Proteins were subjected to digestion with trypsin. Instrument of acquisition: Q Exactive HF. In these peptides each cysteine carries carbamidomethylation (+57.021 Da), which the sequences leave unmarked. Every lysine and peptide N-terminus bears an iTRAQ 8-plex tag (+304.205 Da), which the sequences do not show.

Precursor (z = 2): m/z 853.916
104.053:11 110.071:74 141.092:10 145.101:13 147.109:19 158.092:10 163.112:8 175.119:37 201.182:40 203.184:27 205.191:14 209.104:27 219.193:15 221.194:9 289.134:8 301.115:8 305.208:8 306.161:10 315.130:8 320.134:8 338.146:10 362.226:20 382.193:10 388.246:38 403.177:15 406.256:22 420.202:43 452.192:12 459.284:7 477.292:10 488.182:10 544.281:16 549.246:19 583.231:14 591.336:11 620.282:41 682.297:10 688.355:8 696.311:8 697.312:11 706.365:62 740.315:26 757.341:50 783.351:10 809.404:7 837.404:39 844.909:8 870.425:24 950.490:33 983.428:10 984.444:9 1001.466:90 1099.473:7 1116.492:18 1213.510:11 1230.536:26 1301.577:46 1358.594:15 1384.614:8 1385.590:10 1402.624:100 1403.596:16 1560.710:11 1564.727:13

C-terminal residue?
Arginine (R)

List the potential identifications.
TANDMIHAENMR 99%

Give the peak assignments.
175.12: y1
306.16: y2
420.20: y3
549.25: y4
620.28: y5
757.34: y6
870.43: y7
1001.47: y8
1116.49: y9
1230.54: y10
1301.58: y11
406.26: b1
477.29: b2
591.34: b3
706.37: b4
837.40: b5
950.49: b6
544.28: b7++
158.09: y1-NH3
289.13: y2-NH3
403.18: y3-NH3
740.32: y6-NH3
984.44: y8-NH3
1099.47: y9-NH3
1213.51: y10-NH3
459.28: b2-H2O
688.36: b4-H2O
844.91: prec-H2O++
209.10: HA internal
301.12: AND internal
315.13: AEN internal
320.13: HAE-H2O internal
338.15: HAE internal
382.19: MIH internal
452.19: HAEN internal
104.05: immonium M
110.07: immonium H

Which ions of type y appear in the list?
y1, y2, y3, y4, y5, y6, y7, y8, y9, y10 and y11.

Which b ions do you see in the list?
b1, b2, b3, b4, b5, b6 and b7.

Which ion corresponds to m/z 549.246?
m/z 549.246 is identified as y4, representing the last 4 residues (ENMR), charge 1+.

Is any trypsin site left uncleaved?
No, none.